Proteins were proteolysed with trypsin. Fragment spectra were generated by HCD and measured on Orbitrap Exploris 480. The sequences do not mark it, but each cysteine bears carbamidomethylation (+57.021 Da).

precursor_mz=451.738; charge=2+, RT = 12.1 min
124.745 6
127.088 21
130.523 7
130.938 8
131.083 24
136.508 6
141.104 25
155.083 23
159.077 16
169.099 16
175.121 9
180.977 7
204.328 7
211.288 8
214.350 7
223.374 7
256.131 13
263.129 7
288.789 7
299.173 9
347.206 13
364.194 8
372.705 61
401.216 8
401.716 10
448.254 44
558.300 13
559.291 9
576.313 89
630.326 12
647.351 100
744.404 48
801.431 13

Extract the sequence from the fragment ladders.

In neutral form, the 2+ precursor at m/z 451.738 has a mass of 901.461 Da.

y ladder, starting at 19.018 for water plus a proton, read from the C-terminus:
y1 175.121: +156.103 = R
y3 347.206: +172.085 = tentatively A + T, order unknown
y4 448.254: +101.048 = T
y5 576.313: +128.059 = Q
y6 647.351: +71.038 = A
y7 744.404: +97.053 = P
y8 801.431: +57.027 = G
Mass difference, last y ion to MH+: 101.04 = T

b ladder from the N-terminus, baseline proton = 1.007:
b2 159.077: +158.070 = tentatively A + S, or G + T, order unknown
b3 256.131: +97.054 = P

Together the steps give TGPAQT<172.085>R, with each open stretch written as its mass.

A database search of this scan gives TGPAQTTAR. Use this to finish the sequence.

TA accounts for the 172.085 gap (calc. 172.085).
The whole peptide comes to 901.462 Da, against 901.461 measured.

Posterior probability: 99%
Ion assignments: 647.351 is y6+, 576.313 is y5+, 372.705 is y7++, 744.404 is y7+, 448.254 is y4+, 141.104 is int(PA-CO), 131.083 is a2+, 155.083 is int(GP), 127.088 is int(GP-CO), 159.077 is b2+, 169.099 is int(PA), 256.131 is b3+, 558.300 is y5-H2O+, 801.431 is y8+, 347.206 is y3+, 630.326 is y6-NH3+, 175.121 is y1+, 559.291 is y5-NH3+, 364.194 is y7-NH3++, 401.216 is y8++